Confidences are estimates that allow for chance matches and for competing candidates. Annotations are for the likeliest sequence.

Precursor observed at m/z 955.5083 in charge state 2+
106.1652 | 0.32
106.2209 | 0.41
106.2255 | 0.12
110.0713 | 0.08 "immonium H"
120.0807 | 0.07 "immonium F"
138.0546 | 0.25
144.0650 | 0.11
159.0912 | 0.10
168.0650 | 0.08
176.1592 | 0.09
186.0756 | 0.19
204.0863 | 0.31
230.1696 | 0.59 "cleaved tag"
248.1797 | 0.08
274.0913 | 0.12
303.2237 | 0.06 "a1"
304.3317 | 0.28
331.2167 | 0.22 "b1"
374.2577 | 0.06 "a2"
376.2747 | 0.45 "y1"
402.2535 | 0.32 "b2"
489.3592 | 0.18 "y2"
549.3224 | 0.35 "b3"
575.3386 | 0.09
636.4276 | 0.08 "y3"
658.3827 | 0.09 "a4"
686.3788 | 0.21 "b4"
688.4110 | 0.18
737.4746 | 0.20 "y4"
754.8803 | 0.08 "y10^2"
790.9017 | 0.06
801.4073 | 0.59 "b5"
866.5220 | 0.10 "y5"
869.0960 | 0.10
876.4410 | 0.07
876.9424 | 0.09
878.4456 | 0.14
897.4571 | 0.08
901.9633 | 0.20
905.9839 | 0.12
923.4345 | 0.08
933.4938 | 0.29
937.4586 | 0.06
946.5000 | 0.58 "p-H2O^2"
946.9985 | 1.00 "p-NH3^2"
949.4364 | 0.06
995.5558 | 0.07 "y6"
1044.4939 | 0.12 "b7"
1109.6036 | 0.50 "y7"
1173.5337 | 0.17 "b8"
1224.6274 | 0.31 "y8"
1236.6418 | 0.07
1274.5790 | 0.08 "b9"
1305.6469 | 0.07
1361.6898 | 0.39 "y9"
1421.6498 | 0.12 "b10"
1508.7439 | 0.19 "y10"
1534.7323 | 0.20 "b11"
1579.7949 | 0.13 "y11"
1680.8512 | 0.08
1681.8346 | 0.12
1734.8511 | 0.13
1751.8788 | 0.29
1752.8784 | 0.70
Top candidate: (+229.16)-TAFHDNEETFLK(+229.16), probability 99%
PTMs: a TMT 6/10/11-plex tag on the N-terminus and a TMT 6/10/11-plex tag on K12
Elemental formula: C81[13C]8H134N18[15N]2O26
Mass error: +1.7 ppm
Share of listed intensity explained: 58%
Cleavages seen: 11 of 11
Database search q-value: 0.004
Source protein: Albumin (ALB, P02768)
Location: 149-160
Neutral mass: 1909.002 Da
Peptide ends: one end was not made by the enzyme

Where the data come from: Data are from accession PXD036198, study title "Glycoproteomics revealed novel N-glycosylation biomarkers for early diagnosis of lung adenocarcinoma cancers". Organism(s): Homo sapiens. Protease: trypsin. Setup: Q Exactive HF, HCD.